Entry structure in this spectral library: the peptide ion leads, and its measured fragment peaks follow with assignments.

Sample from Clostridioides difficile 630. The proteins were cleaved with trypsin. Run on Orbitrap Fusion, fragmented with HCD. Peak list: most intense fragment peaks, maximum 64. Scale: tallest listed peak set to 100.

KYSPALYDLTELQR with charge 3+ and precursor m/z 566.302
148.4094	5	?
169.0979	10	int. PA
173.4347	100	?
173.4527	19	?
175.1192	29	y1
185.0915	7	int. SP
190.5730	5	?
209.0436	6	?
249.1258	7	?
279.0979	16	int. YD
286.1515	10	y2-NH3
292.1675	8	b2
303.1795	8	y2
317.1027	9	?
341.6875	6	?
385.1217	9	?
416.2621	28	y3
532.2786	9	?
545.3023	39	y4
547.2892	25	b5
549.3022	8	?
642.3681	8	b6-H2O
646.3519	60	y5
660.3703	39	b6
661.3859	14	?
719.3871	12	?
741.4415	8	?
759.4398	28	y6
874.4634	31	y7
938.4697	27	b8
939.4612	15	?
1189.6390	9	?
Conf.: 0.99